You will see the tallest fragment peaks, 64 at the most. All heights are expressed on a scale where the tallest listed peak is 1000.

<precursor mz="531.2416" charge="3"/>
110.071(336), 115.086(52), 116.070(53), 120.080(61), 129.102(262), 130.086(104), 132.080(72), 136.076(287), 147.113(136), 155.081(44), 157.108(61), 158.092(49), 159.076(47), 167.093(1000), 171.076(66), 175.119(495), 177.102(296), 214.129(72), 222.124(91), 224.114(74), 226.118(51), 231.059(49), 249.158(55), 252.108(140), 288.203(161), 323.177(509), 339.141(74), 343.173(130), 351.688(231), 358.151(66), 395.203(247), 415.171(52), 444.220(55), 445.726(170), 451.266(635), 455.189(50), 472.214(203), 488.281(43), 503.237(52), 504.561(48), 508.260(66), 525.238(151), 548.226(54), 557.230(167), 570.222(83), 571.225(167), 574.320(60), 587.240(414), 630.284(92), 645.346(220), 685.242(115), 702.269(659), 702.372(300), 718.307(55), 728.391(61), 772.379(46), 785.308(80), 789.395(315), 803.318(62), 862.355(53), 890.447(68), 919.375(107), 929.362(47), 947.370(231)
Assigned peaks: 110.07 -> H immonium, 136.08 -> Y immonium, 157.11 -> y1-H2O+, 158.09 -> y1-NH3+, 175.12 -> y1+, 214.13 -> b2+, 224.11 -> internal GH(+57.02)-CO, 231.06 -> internal DD, 252.11 -> internal GH(+57.02), 288.20 -> y2+, 323.18 -> y4++, 339.14 -> internal SGH(+57.02), 343.17 -> b3+, 351.69 -> y5++, 358.15 -> internal H(+57.02)Y, 395.20 -> y6++, 415.17 -> internal GH(+57.02)Y, 444.22 -> a4+, 445.73 -> y7++, 451.27 -> y3+, 455.19 -> b4-NH3+, 472.21 -> b4+, 503.24 -> y8++, 525.24 -> precursor-H2O+++, 571.23 -> b10++, 587.24 -> b5+, 645.35 -> y4+, 685.24 -> b6-NH3+, 702.27 -> b6+, 702.37 -> y5+, 718.31 -> y12++, 772.38 -> y6-NH3+, 785.31 -> b7-H2O+, 789.40 -> y6+, 803.32 -> b7+, 890.45 -> y7+, 919.38 -> a9+, 929.36 -> b9-H2O+, 947.37 -> b9+
Proposed peptides:
- RGEEDDTSGH(+57.02)YLR 90%
PTMs: carbamidomethylation on H10; Theoretical neutral mass: 1590.7023 Da; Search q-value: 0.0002; Protein match: Molybdenum cofactor biosynthesis protein B (moaB, P0AF00); Species: Escherichia coli; Residues the ladder does not order: none

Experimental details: Source species: Escherichia coli. Proteolytic enzyme: trypsin. Measured on Q Exactive (HCD).